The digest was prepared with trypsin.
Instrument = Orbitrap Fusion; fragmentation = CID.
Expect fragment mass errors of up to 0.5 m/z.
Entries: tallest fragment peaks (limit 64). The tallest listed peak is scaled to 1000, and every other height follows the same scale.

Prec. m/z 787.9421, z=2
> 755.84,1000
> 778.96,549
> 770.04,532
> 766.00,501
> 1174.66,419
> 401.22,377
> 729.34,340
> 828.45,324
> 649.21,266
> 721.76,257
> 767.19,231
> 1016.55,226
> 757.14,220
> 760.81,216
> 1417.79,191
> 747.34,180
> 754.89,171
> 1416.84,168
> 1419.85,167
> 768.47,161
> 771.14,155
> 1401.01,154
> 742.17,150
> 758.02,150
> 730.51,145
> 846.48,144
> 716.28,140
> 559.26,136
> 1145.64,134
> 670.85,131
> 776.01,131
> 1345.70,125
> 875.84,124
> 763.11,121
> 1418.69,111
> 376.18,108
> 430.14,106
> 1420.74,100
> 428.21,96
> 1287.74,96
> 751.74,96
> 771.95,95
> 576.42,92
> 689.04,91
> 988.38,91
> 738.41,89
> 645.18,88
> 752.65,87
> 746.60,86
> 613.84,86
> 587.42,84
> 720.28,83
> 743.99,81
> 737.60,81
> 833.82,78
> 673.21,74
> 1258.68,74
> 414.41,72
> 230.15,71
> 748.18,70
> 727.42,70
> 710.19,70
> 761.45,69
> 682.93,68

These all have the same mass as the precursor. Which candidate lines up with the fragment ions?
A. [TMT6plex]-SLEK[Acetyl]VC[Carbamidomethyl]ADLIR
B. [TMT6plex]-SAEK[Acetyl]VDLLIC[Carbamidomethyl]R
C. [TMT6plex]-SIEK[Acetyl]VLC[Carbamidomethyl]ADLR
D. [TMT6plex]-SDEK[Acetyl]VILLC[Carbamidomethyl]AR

Answer: A

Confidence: 99%
Fragment matches:
* 401.22 = y3
* 430.14 = b2
* 559.26 = b3
* 587.42 = y5
* 729.34 = b4
* 730.51 = b4 13C
* 747.34 = y6
* 748.18 = y6 13C
* 778.96 = p-H2O^2
* 828.45 = b5
* 846.48 = y7
* 988.38 = b6
* 1016.55 = y8
* 1145.64 = y9
* 1174.66 = b8
* 1258.68 = y10
* 1287.74 = b9